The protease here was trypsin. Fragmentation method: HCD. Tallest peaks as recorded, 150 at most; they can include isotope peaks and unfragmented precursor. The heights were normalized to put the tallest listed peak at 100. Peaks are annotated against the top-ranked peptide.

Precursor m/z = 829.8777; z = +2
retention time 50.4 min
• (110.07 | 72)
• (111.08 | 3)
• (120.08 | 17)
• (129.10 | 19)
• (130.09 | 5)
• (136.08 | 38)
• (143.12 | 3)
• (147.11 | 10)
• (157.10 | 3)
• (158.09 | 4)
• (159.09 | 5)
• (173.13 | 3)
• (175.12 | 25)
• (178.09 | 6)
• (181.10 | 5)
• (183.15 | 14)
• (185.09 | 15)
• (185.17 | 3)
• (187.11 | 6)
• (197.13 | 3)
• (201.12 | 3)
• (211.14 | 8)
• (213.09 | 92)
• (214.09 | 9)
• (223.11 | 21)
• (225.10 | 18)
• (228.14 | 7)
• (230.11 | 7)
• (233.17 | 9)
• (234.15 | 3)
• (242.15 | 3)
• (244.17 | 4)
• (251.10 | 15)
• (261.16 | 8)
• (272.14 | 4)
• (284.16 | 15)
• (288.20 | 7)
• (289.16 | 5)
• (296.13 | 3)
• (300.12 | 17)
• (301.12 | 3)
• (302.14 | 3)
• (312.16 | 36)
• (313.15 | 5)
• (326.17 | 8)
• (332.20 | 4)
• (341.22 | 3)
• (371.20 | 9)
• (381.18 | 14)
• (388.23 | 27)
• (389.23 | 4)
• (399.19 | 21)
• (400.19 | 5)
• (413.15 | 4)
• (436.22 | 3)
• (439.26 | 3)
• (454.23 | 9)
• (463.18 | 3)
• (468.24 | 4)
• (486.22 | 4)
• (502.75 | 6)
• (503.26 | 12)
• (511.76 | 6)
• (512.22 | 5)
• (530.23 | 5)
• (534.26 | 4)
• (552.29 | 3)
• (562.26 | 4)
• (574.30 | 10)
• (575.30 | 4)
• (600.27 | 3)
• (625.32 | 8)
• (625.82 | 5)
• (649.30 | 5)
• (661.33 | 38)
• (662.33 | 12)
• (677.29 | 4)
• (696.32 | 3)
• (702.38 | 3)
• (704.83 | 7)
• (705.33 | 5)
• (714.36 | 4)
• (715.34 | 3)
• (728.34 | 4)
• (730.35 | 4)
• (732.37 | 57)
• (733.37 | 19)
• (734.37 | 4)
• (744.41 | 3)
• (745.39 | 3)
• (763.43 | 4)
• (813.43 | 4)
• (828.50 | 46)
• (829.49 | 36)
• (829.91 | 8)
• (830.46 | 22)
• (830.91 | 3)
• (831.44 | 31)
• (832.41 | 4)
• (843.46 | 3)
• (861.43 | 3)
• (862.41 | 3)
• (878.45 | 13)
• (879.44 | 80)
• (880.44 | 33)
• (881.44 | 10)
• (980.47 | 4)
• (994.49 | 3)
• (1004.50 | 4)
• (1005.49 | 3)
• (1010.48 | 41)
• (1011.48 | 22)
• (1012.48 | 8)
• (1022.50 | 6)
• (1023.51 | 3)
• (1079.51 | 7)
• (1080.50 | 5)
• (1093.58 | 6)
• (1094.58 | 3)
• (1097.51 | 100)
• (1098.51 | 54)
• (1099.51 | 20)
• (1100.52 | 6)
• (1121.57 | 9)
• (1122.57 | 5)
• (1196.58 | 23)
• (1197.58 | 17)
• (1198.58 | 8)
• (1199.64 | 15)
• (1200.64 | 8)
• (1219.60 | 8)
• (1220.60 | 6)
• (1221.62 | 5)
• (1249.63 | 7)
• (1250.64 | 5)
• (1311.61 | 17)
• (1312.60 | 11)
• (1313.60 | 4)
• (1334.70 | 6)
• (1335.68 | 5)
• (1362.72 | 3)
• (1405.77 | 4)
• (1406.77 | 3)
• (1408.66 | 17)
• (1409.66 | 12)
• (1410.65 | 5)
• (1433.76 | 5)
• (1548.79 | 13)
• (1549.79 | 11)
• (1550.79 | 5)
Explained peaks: [(175.12, "y1 +R"), (289.16, "y2 +N"), (388.23, "y3 +V"), (503.26, "y4 +D"), (574.30, "y5 +A"), (661.33, "y6 +S"), (732.37, "y7 +A"), (879.44, "y8 +F"), (1010.48, "y9 +M"), (1097.51, "y10 +S"), (1196.58, "y11 +V"), (1311.61, "y12 +D"), (1408.66, "y13 +P"), (704.83, "y13(2+)"), (251.10, "b2 +YS"), (562.26, "b5 +PDV"), (158.09, "y1-NH3"), (272.14, "y2-NH3"), (714.36, "y7-H2O"), (715.34, "y7-NH3"), (861.43, "y8-H2O"), (862.41, "y8-NH3"), (696.32, "y13-NH3(2+)"), (223.11, "a2"), (534.26, "a5"), (157.10, "internal SP-CO"), (185.09, "internal SP"), (187.11, "internal VS"), (213.09, "internal PD"), (230.11, "internal ASA"), (300.12, "internal SPD"), (302.14, "internal DVS"), (312.16, "internal PDV"), (399.19, "internal SPDV"), (530.23, "internal PDVSM"), (677.29, "internal PDVSMF"), (120.08, "immonium F"), (136.08, "immonium Y"), (214.09, "internal PD M+1"), (301.12, "internal SPD M+1"), (389.23, "y3 M+1"), (400.19, "internal SPDV M+1"), (575.30, "y5 M+1"), (662.33, "y6 M+1"), (705.33, "y13(2+) M+1"), (733.37, "y7 M+1"), (734.37, "y7 M+2"), (880.44, "y8 M+1"), (881.44, "y8 M+2"), (1011.48, "y9 M+1"), (1012.48, "y9 M+2"), (1098.51, "y10 M+1"), (1099.51, "y10 M+2"), (1100.52, "y10 M+3"), (1197.58, "y11 M+1"), (1198.58, "y11 M+2"), (1312.60, "y12 M+1"), (1313.60, "y12 M+2"), (1409.66, "y13 M+1"), (1410.65, "y13 M+2")]
Best candidate: YSPDVSMFASADVNR - 0.99
Mods: none; Elemental formula: C71H107N19O25S; Cleavages seen: 13 of 14; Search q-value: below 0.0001; Observed mass: 1657.741 Da; Stretches of unproven order: Y1-S2